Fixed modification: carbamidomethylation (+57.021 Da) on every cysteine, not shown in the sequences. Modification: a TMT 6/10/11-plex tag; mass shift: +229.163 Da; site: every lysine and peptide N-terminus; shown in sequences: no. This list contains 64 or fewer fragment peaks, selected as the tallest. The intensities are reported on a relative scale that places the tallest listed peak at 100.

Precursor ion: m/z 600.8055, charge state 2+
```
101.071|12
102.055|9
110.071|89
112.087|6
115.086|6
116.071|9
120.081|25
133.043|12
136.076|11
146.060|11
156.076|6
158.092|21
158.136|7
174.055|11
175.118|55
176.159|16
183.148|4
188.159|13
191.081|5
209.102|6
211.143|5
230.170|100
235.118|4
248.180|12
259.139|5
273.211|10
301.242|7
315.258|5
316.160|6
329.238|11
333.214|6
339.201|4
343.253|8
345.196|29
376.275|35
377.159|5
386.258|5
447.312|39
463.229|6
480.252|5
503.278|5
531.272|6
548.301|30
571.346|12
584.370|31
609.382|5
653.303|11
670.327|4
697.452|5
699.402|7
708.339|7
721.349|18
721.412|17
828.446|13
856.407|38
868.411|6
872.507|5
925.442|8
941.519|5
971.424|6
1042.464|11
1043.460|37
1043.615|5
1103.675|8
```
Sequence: DWW[+3.9949]FGTR
Chance of being right: 90%
PTMs: oxidation to kynurenine on W3; Elemental formula: C54[13C]4H78N13[15N]O14; Calculated monoisotopic mass: 1199.5926 Da; Intensity explained: 38%; Bonds covered: 6 of 6; Source protein: Malate dehydrogenase, cytoplasmic (NEMVEDRAFT_v1g185681, A7S4V3); Organism: Nematostella vectensis
Fragment assignments:
```
101.071|12 (unassigned)
102.055|9 (unassigned)
110.071|89 (unassigned)
112.087|6 (imm. R-NH3)
115.086|6 (unassigned)
116.071|9 (unassigned)
120.081|25 (imm. F)
133.043|12 (unassigned)
136.076|11 (unassigned)
146.060|11 (unassigned)
156.076|6 (unassigned)
158.092|21 (y1-NH3)
158.136|7 (unassigned)
174.055|11 (unassigned)
175.118|55 (y1)
176.159|16 (unassigned)
183.148|4 (unassigned)
188.159|13 (unassigned)
191.081|5 (unassigned)
209.102|6 (unassigned)
211.143|5 (unassigned)
230.170|100 (whole tag)
235.118|4 (unassigned)
248.180|12 (unassigned)
259.139|5 (y2-NH3)
273.211|10 (unassigned)
301.242|7 (unassigned)
315.258|5 (unassigned)
316.160|6 (y3-NH3)
329.238|11 (unassigned)
333.214|6 (unassigned)
339.201|4 (unassigned)
343.253|8 (unassigned)
345.196|29 (b1)
376.275|35 (unassigned)
377.159|5 (unassigned)
386.258|5 (unassigned)
447.312|39 (unassigned)
463.229|6 (y4-NH3)
480.252|5 (y4)
503.278|5 (a2)
531.272|6 (b2)
548.301|30 (unassigned)
571.346|12 (unassigned)
584.370|31 (unassigned)
609.382|5 (unassigned)
653.303|11 (y5-NH3)
670.327|4 (y5)
697.452|5 (unassigned)
699.402|7 (unassigned)
708.339|7 (unassigned)
721.349|18 (b3)
721.412|17 (unassigned)
828.446|13 (unassigned)
856.407|38 (y6)
868.411|6 (b4)
872.507|5 (unassigned)
925.442|8 (b5)
941.519|5 (unassigned)
971.424|6 (unassigned)
1042.464|11 (unassigned)
1043.460|37 (unassigned)
1043.615|5 (unassigned)
1103.675|8 (unassigned)
```

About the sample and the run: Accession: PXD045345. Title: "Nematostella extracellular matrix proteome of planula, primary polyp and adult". The sample was obtained from Nematostella vectensis. Sample conditions: material: decellularized mesoglea (extracellular matrix). The proteins underwent trypsin digestion. Spectra were acquired on Q Exactive.